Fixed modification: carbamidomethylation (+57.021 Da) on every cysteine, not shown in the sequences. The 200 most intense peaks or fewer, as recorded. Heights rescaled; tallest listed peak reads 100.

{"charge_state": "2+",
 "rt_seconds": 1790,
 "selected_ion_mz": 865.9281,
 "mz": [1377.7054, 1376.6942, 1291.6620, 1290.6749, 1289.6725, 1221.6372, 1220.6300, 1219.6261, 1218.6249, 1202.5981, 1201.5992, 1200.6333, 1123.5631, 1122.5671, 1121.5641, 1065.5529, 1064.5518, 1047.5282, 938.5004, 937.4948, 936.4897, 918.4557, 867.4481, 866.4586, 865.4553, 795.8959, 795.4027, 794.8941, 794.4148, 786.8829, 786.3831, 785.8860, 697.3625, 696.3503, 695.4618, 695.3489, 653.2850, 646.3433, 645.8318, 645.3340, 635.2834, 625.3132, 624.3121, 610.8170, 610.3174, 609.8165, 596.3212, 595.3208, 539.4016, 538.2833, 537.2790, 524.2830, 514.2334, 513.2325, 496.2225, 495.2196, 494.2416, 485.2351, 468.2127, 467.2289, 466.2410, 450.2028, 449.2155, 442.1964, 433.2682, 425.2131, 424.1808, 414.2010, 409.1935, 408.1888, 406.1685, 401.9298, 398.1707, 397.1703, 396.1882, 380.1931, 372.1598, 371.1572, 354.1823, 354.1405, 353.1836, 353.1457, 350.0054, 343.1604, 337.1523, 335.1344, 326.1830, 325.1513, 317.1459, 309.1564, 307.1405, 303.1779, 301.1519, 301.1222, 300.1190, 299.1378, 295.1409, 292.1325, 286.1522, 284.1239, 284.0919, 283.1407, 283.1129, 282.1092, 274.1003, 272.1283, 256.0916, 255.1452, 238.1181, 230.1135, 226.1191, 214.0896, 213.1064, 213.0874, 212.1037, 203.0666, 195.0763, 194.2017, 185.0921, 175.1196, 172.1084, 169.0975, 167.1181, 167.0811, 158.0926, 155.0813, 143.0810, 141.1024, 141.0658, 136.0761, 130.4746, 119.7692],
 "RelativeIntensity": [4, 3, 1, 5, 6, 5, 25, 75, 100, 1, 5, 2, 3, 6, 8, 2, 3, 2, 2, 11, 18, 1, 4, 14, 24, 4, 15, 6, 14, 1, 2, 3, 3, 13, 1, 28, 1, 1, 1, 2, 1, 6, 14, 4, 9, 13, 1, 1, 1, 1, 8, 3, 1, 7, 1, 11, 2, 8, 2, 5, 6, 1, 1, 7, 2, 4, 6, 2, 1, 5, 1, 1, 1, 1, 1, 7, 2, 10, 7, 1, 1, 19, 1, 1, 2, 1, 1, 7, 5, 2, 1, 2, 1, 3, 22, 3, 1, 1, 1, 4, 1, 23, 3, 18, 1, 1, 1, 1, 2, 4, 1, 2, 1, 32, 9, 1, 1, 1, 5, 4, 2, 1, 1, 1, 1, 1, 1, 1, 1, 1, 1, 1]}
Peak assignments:
imm Y: 136.08
internal AP-28: 141.10
b2: 143.08
internal PG: 155.08
y1-17: 158.09
internal AP: 169.10
y1: 175.12
internal PD-28: 185.09
internal DS: 203.07
internal ASA-18: 212.10
internal PD: 213.09
internal ASA-18 isotope: 213.11
internal PD isotope: 214.09
internal APG: 226.12
internal ASA: 230.11
internal PDS-18: 282.11
internal PDS-18 isotope: 283.11
internal PGQ: 283.14
internal APD: 284.12
y2-17: 286.15
internal YQ: 292.13
internal PDS: 300.12
internal PDS isotope: 301.12
y2: 303.18
b4-18: 337.15
internal APDS: 371.16
internal APDS isotope: 372.16
a5: 414.20
b5-18: 424.18
internal PGQAA: 425.21
b5: 442.20
y3-17: 449.22
internal SAYQ: 450.20
y3: 466.24
internal PDSAP: 468.21
a6: 485.24
b6-18: 495.22
b6-18 isotope: 496.22
b6: 513.23
b6 isotope: 514.23
internal PGQAAV: 524.28
y4: 537.28
y4 isotope: 538.28
y12^2+: 609.82
y12^2+ isotope: 610.32
y12^2+ 2nd isotope: 610.82
y5: 624.31
y5 isotope: 625.31
y13^2+: 645.33
y13^2+ isotope: 645.83
y6: 695.35
y6 isotope: 696.35
y16-18^2+: 785.89
y16-18^2+ isotope: 786.38
y16-18^2+ 2nd isotope: 786.88
y7: 794.41
y16^2+: 794.89
y9: 936.49
y9 isotope: 937.49
y9 2nd isotope: 938.50
y10-17: 1047.53
y10: 1064.55
y10 isotope: 1065.55
y11: 1121.56
y11 isotope: 1122.57
y11 2nd isotope: 1123.56
y12-17: 1201.60
y12-17 isotope: 1202.60
y12: 1218.62
y12 isotope: 1219.63
y12 2nd isotope: 1220.63
y12 3rd isotope: 1221.64
y13: 1289.67
y13 isotope: 1290.67
y14: 1376.69
y14 isotope: 1377.71
Best match: AAPDSAPGQAAVASAYQR
Est. probability: 0.99
Next best: none in contention
Mass error: +1.9 ppm
Protein match: Phenylethanolamine N-methyltransferase (PNMT, P11086)

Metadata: Taxon: Homo sapiens. The experiment used HCD for fragmentation.